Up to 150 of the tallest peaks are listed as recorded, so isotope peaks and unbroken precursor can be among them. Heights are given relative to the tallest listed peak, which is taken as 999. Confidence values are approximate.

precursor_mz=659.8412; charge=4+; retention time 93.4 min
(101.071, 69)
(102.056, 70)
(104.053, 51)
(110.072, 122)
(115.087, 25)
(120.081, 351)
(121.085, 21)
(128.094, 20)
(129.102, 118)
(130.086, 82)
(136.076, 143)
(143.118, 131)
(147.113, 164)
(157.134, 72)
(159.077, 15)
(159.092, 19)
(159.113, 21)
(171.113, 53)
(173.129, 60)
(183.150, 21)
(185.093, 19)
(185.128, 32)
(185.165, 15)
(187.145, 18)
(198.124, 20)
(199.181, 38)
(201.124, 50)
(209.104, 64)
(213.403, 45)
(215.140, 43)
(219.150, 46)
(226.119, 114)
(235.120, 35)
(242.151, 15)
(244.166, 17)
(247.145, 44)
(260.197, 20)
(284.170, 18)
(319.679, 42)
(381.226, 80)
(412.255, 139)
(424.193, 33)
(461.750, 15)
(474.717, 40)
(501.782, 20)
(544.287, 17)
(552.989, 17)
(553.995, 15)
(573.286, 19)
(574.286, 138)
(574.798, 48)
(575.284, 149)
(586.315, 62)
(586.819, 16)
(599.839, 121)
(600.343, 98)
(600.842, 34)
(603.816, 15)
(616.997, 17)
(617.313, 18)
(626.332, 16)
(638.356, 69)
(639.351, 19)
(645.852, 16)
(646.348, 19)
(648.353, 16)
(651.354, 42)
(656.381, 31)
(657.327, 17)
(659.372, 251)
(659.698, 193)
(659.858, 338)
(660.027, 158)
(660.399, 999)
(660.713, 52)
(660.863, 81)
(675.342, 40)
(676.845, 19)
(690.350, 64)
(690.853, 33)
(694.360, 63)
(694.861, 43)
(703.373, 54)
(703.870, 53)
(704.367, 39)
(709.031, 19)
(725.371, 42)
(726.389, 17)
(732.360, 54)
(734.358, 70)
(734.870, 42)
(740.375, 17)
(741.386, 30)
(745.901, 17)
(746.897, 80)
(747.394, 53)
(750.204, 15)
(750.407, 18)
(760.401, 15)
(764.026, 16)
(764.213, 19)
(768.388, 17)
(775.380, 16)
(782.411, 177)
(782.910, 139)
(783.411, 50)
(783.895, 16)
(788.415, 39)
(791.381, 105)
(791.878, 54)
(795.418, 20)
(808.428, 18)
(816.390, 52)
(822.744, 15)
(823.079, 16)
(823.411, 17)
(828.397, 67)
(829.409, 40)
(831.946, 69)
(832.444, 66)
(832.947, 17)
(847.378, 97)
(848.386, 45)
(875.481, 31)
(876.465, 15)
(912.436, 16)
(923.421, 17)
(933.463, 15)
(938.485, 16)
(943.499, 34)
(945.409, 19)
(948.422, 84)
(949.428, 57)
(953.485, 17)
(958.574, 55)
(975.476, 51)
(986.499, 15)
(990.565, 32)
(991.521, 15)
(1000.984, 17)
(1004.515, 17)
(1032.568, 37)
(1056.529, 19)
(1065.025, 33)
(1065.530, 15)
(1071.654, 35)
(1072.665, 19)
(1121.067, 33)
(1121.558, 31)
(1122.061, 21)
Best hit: AVPQLQGYLRSQFSLTN(deam)GMYPHK (fairly high)
Formula: C119H182N32O34S; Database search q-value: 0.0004; Protein: Large ribosomal subunit protein eL6 (Rpl6, P47911); Location: 271-293; Organism: Mus musculus; Measured neutral mass: 2635.336 Da; Order not fixed by the main ion series: A1-V2, P3-Q4, L5-S14
Interpreted peaks: 101.071 = imm Q, 104.053 = imm M, 110.072 = imm H, 120.081 = imm F, 121.085 = imm F iso1, 129.102 = y1-H2O, 130.086 = y1-NH3, 136.076 = imm Y, 143.118 = a2, 147.113 = y1, 171.113 = b2, 284.170 = y2, 381.226 = y3, 424.193 = y7^2+, 474.717 = y8^2+, 544.287 = y4, 617.313 = y21^4+, 675.342 = y5, 732.360 = y6, 788.415 = b14^2+, 822.744 = y21^3+, 823.079 = y21^3+ iso1, 823.411 = y21^3+ iso2, 847.378 = y7, 848.386 = y7 iso1, 948.422 = y8, 949.428 = y8 iso1, 1121.067 = y19^2+

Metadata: Species: Mus musculus. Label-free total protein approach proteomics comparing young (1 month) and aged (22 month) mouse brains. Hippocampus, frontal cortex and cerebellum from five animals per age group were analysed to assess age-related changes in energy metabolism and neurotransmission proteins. Experimental condition: strain: C57BL/10J; extract: SDS lysate, MED FASP LysC and trypsin digest. Proteolysis: trypsin. MS2 spectra: HCD, acquired on Q Exactive HF.